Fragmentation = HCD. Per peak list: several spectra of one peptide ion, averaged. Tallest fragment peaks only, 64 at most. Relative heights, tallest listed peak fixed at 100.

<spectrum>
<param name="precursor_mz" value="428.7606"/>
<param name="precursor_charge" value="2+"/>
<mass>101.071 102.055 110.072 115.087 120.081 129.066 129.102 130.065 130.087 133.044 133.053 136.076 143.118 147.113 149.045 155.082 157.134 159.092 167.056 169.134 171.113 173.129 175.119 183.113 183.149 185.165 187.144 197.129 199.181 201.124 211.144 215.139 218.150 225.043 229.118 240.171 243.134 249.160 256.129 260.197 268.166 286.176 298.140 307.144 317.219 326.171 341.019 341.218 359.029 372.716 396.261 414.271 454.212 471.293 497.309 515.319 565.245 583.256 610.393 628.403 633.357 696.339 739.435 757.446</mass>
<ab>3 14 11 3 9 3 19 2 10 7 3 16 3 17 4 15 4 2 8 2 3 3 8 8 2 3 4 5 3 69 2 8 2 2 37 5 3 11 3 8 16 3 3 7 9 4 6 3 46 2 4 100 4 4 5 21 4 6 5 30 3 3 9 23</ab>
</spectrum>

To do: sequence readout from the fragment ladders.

Taking the precursor at m/z 428.7606 with its charge of 2+, we get a neutral mass of 855.507 Da.

y series from the C-terminal end, starting value H2O + H+ (19.018):
y1 147.113: +128.095 = K
y2 260.197: +113.084 = L/I
y3 317.219: +57.022 = G
y4 414.271: +97.052 = P
y5 515.319: +101.048 = T
y6 628.403: +113.084 = L/I
y7 757.446: +129.043 = E
The last y ion falls 99.07 short of MH+, which corresponds to V

The matched peptide reads VEITPGLK and has a calculated mass of 855.507 Da. Telling L from I takes more than these masses.

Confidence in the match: near certain, 99%
Annotation: y4 = 414.27, a2 = 201.12, b2 = 229.12, y6 = 628.40, y7 = 757.45, y5 = 515.32, y1-H2O = 129.10, y1 = 147.11, int PGL = 268.17, int PG = 155.08, immonium E = 102.06, y5-H2O(2+) = 249.16, y1-NH3 = 130.09, y7-H2O = 739.44, y3 = 317.22, y2 = 260.20, int IT = 215.14, y6-H2O = 610.39, int IT-H2O = 197.13, y5-H2O = 497.31, y4-H2O = 396.26, int IT-CO = 187.14, int GL-CO = 143.12, int TPG = 256.13, int GL = 171.11, int EI = 243.13